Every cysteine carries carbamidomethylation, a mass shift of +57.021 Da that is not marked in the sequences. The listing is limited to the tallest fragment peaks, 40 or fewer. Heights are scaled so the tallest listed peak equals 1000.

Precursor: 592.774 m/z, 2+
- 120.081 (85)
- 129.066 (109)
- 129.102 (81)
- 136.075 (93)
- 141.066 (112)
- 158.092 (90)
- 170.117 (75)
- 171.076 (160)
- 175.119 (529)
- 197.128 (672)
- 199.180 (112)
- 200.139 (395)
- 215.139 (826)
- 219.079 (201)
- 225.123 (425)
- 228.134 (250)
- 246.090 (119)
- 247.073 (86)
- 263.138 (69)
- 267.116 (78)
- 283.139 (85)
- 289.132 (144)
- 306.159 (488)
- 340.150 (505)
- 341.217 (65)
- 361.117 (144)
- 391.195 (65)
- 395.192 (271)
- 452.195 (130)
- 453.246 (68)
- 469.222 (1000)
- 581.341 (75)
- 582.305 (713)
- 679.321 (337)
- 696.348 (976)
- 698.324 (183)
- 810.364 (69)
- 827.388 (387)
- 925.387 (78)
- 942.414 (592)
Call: ELDMNLYMR
P(correct): 99%
Other contenders: -
Modifications: none | Theoretical neutral mass: 1183.5366 Da | Cleavages seen: 7 of 8 | Protein match: Lysine--tRNA ligase (KARS1, Q15046) | Position in protein: 289-297 | Species: Homo sapiens | Order not fixed by the main ion series: E1-L2
Explained peaks: y1 +R (175.119) | y2 +M (306.159) | y3 +Y (469.222) | y4 +L (582.305) | y5 +N (696.348) | y6 +M (827.388) | y7 +D (942.414) | y1-NH3 (158.092) | y2-NH3 (289.132) | y3-NH3 (452.195) | y5-NH3 (679.321) | y6-NH3 (810.364) | y7-NH3 (925.387) | b2-H2O (225.123) | b3-H2O (340.150) | a2 (215.139) | int(NL-CO) (200.139) | int(DM-CO) (219.079) | int(NL) (228.134) | int(MN) (246.090) | int(DM) (247.073) | int(DMN) (361.117) | int(NLY) (391.195) | imm(Y) (136.075)

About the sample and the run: This one is from Homo sapiens. The fragmentation method was HCD.